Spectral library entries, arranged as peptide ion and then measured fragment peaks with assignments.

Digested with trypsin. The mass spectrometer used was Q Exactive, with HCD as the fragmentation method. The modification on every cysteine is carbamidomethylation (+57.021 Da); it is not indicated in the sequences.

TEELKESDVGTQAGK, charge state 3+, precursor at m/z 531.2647
101.072 [17] = Q immonium
129.102 [84] = y1-18
168.065 [19]
203.103 [93] = a2
204.134 [27] = y2
226.391 [15]
231.097 [37] = b2
243.135 [29] = EL internal
254.151 [24]
275.172 [22] = y3
460.199 [17]
481.787 [39]
522.803 [17]
560.285 [35] = y11^2
561.296 [100] = y6
660.358 [19]
672.344 [28] = y13-18^2
791.477 [22]
932.420 [22] = b8
991.467 [36] = y10
Reliability: near certain, 99%

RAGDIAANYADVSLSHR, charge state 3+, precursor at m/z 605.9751
110.072 [8] = H immonium
119.049 [5]
120.081 [8]
129.102 [11]
130.086 [6]
136.076 [100] = Y immonium
138.423 [3]
147.113 [7]
160.043 [4]
173.129 [4]
175.120 [19] = y1
178.053 [8]
186.088 [10] = AN internal
187.108 [8] = VS internal
198.148 [7]
207.113 [5]
207.879 [3]
210.026 [11]
223.156 [11]
225.098 [3] = SH internal
235.112 [3]
239.150 [4]
240.133 [4]
250.120 [11] = NY-28 internal
251.152 [8]
278.116 [4] = NY internal
292.661 [8] = b6^2
293.850 [3]
300.170 [4] = y5^2
304.130 [6]
307.223 [3]
312.179 [8] = y2
328.180 [9] = b7^2
349.154 [4] = ANY internal
349.703 [3] = y6^2
350.134 [5] = YAD internal
357.216 [4]
382.182 [4] = b4-18
399.211 [18] = y3
400.194 [18] = b4
428.602 [3]
442.731 [4] = y8^2
444.219 [4]
466.736 [8] = b9^2
512.294 [17] = y4
513.280 [25] = b5
524.265 [4] = y9^2
556.324 [6] = a6
581.312 [3] = y5-18
582.304 [3] = y5-17
584.216 [4]
584.316 [58] = b6
596.795 [6]
597.292 [6]
599.326 [73] = y5
625.282 [4]
627.355 [7] = a7
655.238 [4]
655.353 [45] = b7
698.397 [39] = y6
741.397 [8] = a8
769.395 [96] = b8
795.400 [6]
811.401 [4]
813.422 [73] = y7
855.348 [11]
884.457 [52] = y8
894.447 [4]
904.460 [8] = a9
932.447 [9] = b9
961.501 [9]
966.485 [3]
992.401 [4]
1003.467 [4]
1009.427 [25]
1010.417 [8]
1047.526 [16] = y9
1101.493 [7] = b11-17
1118.523 [26] = b11
1119.511 [12]
1161.559 [6] = y10
1583.021 [4]
Reliability: near certain, 99%

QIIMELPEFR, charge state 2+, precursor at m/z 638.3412
100.737 [16]
120.081 [30] = F immonium
129.102 [16]
136.076 [37]
163.112 [100]
175.119 [20] = y1
178.054 [59]
196.145 [35]
197.128 [33]
210.025 [70]
213.933 [15]
214.156 [74] = a2
242.152 [24] = b2
269.773 [16]
281.169 [18]
322.188 [35] = y2
389.095 [34]
460.138 [21]
548.285 [47] = y4
661.362 [47] = y5
702.385 [31]
729.566 [21]
790.413 [36] = y6
815.466 [26]
921.443 [71] = y7
1034.536 [92] = y8
1035.526 [32]
1212.238 [22]
Reliability: near certain, 99%